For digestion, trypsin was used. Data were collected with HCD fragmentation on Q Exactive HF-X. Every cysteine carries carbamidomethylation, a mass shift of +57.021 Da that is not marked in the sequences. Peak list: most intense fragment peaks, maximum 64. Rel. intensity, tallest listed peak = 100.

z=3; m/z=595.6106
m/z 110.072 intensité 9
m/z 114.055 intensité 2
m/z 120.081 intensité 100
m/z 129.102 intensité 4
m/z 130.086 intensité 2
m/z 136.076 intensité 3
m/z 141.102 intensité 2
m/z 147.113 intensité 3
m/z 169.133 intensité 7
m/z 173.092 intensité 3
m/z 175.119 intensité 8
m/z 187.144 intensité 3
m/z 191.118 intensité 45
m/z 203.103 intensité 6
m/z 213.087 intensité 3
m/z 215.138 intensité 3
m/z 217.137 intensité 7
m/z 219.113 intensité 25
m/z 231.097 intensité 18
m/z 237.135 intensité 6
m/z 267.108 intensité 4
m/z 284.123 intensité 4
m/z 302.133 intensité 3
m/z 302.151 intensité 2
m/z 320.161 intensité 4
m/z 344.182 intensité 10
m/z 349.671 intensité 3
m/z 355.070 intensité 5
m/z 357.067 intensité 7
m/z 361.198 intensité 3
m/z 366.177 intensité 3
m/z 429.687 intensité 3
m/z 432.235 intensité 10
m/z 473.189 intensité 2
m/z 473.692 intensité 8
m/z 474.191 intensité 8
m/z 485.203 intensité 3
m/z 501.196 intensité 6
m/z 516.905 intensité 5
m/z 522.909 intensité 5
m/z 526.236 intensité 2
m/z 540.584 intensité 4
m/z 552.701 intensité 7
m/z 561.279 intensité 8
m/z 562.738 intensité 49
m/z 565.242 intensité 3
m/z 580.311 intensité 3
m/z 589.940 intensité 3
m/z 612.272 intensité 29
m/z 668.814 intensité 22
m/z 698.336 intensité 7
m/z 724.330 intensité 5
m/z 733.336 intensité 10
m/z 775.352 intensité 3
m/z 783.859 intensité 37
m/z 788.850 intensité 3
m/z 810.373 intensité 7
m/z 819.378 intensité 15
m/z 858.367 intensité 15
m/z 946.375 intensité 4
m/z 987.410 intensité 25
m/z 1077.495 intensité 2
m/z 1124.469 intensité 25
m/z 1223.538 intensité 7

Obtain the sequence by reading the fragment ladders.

The 3+ precursor at m/z 595.6106 corresponds to a neutral mass of 1783.810 Da.

From a start of water plus a proton (19.018), the y ions read from the C-terminal end:
y1 175.119: +156.101 = R
y2 361.198: +186.079 = W
y3 432.235: +71.037 = A
y4 561.279: +129.044 = E
y5 698.336: +137.057 = H
y6 858.367: +160.031 = C(+57.02)
y7 987.410: +129.043 = E
y8 1124.469: +137.059 = H
y9 1223.538: +99.069 = V
Last y ion to MH+: 561.28 = a gap of unknown composition

For the b series, read from the N-terminus and start from a proton (1.007):
b2 219.113: +218.106 = perhaps A + F (order unknown)
b3 320.161: +101.048 = T

b 320.161 plus y 1223.538 differs from the neutral mass plus two protons by 242.13 = perhaps E + L/I, or K + N (order unknown)

From these steps alone: [gap 218.106]T[gap 242.13]VHECHEAWR.

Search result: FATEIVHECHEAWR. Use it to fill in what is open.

FA weighs 218.106, for the gap of 218.106.
EI weighs 242.127, for the gap of 242.13.
The peptide's calculated mass is 1783.810 Da.

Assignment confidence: 0.99
Marked peaks: y1 at 175.119 | y2 at 361.198 | y3 at 432.235 | y4 at 561.279 | y5 at 698.336 | y5++ at 349.671 | y6 at 858.367 | y6++ at 429.687 | y7 at 987.410 | y8 at 1124.469 | y8++ at 562.738 | y9 at 1223.538 | y9++ at 612.272 | y10++ at 668.814 | y11++ at 733.336 | y12++ at 783.859 | y12+++ at 522.909 | y13++ at 819.378 | b2 at 219.113 | b3 at 320.161 | y7-H2O++ at 485.203 | y11-H2O++ at 724.330 | y12-NH3++ at 775.352 | y13-H2O++ at 810.373 | b3-H2O at 302.151 | a2 at 191.118 | precursor-NH3+++ at 589.940 | int AT at 173.092 | int TE-CO at 203.103 | int TE-H2O at 213.087 | int TE at 231.097 | int VH at 237.135 | int HE at 267.108 | int ATE-H2O at 284.123 | int ATE at 302.133 | int TEI at 344.182 | int VHE at 366.177 | Imm-H at 110.072 | Imm-F at 120.081